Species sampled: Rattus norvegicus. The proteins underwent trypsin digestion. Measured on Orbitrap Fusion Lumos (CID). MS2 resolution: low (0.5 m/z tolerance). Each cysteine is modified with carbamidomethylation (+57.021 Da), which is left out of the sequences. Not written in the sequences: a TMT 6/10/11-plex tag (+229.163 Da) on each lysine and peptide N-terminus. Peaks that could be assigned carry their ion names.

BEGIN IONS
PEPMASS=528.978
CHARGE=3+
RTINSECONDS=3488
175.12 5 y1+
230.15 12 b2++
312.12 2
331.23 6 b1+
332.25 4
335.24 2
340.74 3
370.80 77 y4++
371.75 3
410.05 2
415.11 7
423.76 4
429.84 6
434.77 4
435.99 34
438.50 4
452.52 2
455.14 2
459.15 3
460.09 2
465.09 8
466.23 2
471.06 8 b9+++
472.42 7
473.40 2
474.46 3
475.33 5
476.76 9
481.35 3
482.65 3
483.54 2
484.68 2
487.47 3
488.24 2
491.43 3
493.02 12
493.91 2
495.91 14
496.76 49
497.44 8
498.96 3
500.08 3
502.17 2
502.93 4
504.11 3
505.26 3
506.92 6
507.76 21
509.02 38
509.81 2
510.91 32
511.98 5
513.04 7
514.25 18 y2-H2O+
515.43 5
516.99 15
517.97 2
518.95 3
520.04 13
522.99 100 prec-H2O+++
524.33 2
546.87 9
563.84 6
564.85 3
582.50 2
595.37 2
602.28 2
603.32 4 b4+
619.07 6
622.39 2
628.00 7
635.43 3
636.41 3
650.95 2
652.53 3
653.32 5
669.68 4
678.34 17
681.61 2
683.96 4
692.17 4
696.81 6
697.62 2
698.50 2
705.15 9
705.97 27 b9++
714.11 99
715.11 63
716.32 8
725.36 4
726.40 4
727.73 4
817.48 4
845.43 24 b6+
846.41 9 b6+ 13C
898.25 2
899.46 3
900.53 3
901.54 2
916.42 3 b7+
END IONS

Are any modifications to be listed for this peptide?
No reportable modification.

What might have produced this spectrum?
TQGSIEAHKR
Conf.: 98%

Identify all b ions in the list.
b1, b2, b4, b6, b7 and b9.

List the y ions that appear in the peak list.
y1 and y4.

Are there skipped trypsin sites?
1, located after K9.

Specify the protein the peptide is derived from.
Dipeptidyl peptidase 3 (Dpp3, O55096), residues 286 to 295 (shared; other genes: 2).